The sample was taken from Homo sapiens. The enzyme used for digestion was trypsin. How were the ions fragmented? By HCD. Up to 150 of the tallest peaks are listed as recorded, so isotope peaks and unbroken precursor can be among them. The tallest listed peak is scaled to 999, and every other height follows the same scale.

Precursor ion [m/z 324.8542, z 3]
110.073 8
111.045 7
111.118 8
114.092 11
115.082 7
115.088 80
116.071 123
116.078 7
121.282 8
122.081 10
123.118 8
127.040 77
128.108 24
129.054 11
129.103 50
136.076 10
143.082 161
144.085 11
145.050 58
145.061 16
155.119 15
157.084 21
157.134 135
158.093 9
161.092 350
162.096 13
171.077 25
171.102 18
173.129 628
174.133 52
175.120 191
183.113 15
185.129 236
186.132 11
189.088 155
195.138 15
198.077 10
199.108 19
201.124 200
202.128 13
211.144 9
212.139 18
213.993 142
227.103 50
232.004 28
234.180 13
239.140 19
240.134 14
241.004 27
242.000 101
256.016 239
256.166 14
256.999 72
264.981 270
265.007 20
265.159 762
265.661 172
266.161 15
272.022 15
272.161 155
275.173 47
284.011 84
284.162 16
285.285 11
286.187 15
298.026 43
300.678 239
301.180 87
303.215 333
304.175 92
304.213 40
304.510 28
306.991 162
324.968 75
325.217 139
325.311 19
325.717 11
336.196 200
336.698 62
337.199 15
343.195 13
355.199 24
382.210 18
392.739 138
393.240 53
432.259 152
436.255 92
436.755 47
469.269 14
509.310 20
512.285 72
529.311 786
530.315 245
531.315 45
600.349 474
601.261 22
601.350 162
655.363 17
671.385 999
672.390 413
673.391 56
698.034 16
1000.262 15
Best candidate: TSIAAPEKR
Assignment confidence: confident, 99%
Mass error: +0.8 ppm
Bond coverage: 8 of 8
Neutral mass: 971.541 Da
Residues the ladder does not order: none
Peak labels: 175.12: y1, 303.22: y2, 432.26: y3, 529.31: y4, 265.16: y4 2+, 600.35: y5, 300.68: y5 2+, 671.39: y6, 336.20: y6 2+, 392.74: y7 2+, 436.26: y8 2+, 189.09: b2, 158.09: y1-NH3, 286.19: y2-NH3, 512.29: y4-NH3, 171.08: b2-H2O, 284.16: b3-H2O, 355.20: b4-H2O, 161.09: a2, 115.09: internal-AA-CO, 143.08: internal-AA, 157.13: internal-IA-CO, 173.13: internal-SI-CO, 183.11: internal-SI-H2O, 185.13: internal-IA, 199.11: internal-PE-CO, 201.12: internal-SI, 227.10: internal-PE, 240.13: internal-AAP, 256.17: internal-IAA, 272.16: internal-SIA, 144.09: internal-AA isotope, 162.10: a2 isotope, 174.13: internal-SI-CO isotope, 186.13: internal-IA isotope, 202.13: internal-SI isotope, 265.66: y4 2+ isotope, 266.16: y4 2+ 2nd isotope, 301.18: y5 2+ isotope, 336.70: y6 2+ isotope, 337.20: y6 2+ 2nd isotope, 393.24: y7 2+ isotope, 436.76: y8 2+ isotope, 530.32: y4 isotope, 531.32: y4 2nd isotope, 601.35: y5 isotope, 672.39: y6 isotope, 673.39: y6 2nd isotope